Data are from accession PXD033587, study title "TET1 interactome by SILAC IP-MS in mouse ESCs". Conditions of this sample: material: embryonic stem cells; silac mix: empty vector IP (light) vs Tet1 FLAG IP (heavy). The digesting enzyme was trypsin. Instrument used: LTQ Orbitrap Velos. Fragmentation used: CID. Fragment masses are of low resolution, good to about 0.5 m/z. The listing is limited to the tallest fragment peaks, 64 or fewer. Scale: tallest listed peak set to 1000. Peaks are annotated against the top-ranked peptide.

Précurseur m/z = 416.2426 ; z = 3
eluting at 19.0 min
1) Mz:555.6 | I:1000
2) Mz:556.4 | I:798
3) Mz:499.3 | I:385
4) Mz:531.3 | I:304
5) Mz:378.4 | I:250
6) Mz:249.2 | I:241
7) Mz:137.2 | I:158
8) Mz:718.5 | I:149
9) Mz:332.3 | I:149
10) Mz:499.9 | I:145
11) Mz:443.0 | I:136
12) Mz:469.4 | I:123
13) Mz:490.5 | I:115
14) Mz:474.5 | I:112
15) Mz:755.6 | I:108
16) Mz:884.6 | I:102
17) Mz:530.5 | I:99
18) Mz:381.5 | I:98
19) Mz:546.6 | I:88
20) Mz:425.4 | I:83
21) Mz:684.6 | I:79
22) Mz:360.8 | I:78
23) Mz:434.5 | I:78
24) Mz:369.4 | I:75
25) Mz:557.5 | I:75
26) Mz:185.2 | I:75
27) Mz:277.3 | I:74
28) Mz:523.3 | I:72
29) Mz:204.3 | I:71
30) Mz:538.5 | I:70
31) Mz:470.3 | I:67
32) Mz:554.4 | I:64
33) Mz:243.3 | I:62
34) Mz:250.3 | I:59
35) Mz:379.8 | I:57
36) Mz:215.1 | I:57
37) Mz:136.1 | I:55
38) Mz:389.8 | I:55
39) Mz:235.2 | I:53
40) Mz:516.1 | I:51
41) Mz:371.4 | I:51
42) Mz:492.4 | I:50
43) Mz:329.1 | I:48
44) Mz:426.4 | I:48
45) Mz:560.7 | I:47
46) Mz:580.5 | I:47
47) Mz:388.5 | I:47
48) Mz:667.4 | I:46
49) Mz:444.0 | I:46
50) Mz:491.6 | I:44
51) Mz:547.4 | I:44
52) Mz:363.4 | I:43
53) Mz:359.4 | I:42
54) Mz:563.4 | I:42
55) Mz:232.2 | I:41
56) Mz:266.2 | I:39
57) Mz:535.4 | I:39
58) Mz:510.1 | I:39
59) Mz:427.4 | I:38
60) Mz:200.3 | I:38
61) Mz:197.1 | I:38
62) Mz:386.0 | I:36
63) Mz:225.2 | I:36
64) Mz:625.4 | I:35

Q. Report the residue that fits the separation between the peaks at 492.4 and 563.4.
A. The match is alanine (A): gap 71.0, residue mass 71.0.

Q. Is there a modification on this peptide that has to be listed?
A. Yep: a heavy SILAC label on K1 and a heavy SILAC label on R10.

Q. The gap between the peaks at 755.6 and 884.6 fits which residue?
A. They sit 129.0 apart, and that matches glutamate (E) (residue mass 129.0).

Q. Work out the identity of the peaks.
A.
y1: 185.2
y2: 332.3
b3: 363.4
y6^2: 378.4
y7^2: 443.0
y3: 469.4
b4-H2O: 474.5
y8-H2O^2: 490.5
b4: 492.4
y8^2: 499.3
y9^2: 555.6
b5: 563.4
y5: 684.6
y6: 755.6
y7: 884.6

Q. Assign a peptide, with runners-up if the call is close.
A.
* K[+8.0142]LLEAQSHFR[+10.0083] (confidence 0.99)

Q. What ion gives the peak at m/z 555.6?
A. m/z 555.6 = y9^2; the last 9 residues (LLEAQSHFR), charge 2+.